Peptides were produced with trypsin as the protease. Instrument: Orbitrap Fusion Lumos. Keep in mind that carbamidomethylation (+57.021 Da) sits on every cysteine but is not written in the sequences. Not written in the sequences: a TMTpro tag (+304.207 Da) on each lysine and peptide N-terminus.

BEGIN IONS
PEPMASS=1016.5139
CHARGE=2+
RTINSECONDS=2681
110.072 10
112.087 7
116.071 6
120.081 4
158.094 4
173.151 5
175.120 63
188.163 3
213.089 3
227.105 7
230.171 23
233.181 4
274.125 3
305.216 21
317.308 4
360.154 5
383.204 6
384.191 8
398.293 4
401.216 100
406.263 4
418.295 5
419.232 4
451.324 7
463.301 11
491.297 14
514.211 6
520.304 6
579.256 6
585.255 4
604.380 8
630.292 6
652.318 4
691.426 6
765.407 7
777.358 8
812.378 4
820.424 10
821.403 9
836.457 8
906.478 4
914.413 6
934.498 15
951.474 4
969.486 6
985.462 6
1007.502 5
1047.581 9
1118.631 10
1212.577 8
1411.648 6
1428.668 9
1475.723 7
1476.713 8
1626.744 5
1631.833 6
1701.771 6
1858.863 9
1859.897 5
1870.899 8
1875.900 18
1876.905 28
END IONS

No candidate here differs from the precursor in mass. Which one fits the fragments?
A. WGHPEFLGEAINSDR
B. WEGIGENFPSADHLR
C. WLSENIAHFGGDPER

WLSENIAHFGGDPER (C). The counts of b and y ions that match are 2 for A, 2 for B and 14 for C.

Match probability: 99%
Identified fragments: 175.12: y1 | 401.22: y3 | 630.29: y6 | 777.36: y7 | 914.41: y8 | 985.46: y9 | 1212.58: y11 | 1428.67: y13 | 491.30: b1 | 604.38: b2 | 691.43: b3 | 934.50: b5 | 1047.58: b6 | 1118.63: b7 | 1631.83: b12 | 158.09: y1-NH3 | 383.20: y3-H2O | 384.19: y3-NH3 | 1411.65: y13-NH3 | 463.30: a1 | 1007.50: p-H2O 2+ | 213.09: int DP | 227.11: int PE | 110.07: imm H | 112.09: imm R-NH3 | 120.08: imm F | 305.22: cleaved tag